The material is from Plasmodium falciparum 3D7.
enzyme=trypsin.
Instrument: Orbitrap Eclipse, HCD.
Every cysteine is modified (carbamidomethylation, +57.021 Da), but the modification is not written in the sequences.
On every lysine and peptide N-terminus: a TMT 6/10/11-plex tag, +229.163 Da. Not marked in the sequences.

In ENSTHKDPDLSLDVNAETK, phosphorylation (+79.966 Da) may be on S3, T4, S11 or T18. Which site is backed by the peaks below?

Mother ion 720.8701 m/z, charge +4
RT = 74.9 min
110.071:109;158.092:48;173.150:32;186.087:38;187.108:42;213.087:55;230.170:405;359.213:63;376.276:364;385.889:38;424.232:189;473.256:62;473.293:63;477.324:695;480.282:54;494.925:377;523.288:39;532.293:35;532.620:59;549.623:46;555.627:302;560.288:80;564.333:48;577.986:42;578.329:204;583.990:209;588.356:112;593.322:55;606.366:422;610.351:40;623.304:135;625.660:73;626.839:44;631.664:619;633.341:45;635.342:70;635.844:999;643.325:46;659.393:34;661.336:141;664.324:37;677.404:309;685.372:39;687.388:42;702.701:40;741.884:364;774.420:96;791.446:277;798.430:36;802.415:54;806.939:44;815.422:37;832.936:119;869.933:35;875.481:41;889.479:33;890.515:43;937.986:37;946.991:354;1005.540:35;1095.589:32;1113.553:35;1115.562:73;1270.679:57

b(9)³⁺ at 494.925, b(7)²⁺ at 635.844 and b(9)²⁺ at 741.884 will fit S11 but will not fit T4. y(2) at 477.324, y(3) at 606.366 and y(4) at 677.404 can be matched with the modification on S11, but not with it on T18. The fragment evidence, b(9)³⁺ at 494.925, b(7)²⁺ at 635.844 and b(9)²⁺ at 741.884, agrees with S11 but not with S3. S11 is the site: ENSTHKDPDLS(ph)LDVNAETK.

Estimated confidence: very strong
Ion assignments: 376.276 -> y(1) | 477.324 -> y(2) | 606.366 -> y(3) | 677.404 -> y(4) | 791.446 -> y(5) | 890.515 -> y(6) | 1005.540 -> y(7) | 359.213 -> b(1) | 473.256 -> b(2) | 560.288 -> b(3) | 661.336 -> b(4) | 578.329 -> b(6)²⁺ | 385.889 -> b(6)³⁺ | 1270.679 -> b(7) | 635.844 -> b(7)²⁺ | 424.232 -> b(7)³⁺ | 741.884 -> b(9)²⁺ | 494.925 -> b(9)³⁺ | 798.430 -> b(10)²⁺ | 532.620 -> b(10)³⁺ | 664.324 -> b(13)³⁺ | 588.356 -> y(3)-H2O | 659.393 -> y(4)-H2O | 774.420 -> y(5)-NH3 | 626.839 -> b(7)-H2O²⁺ | 832.936 -> b(11)-H3PO4²⁺ | 889.479 -> b(12)-H3PO4²⁺ | 946.991 -> b(13)-H3PO4²⁺ | 532.293 -> a(3) | 633.341 -> a(4) | 158.092 -> internal NA-CO | 186.087 -> internal NA | 213.087 -> internal DP | 473.293 -> internal KD | 610.351 -> internal HKD | 685.372 -> internal KDPD | 110.071 -> immonium H | 230.170 -> tag ion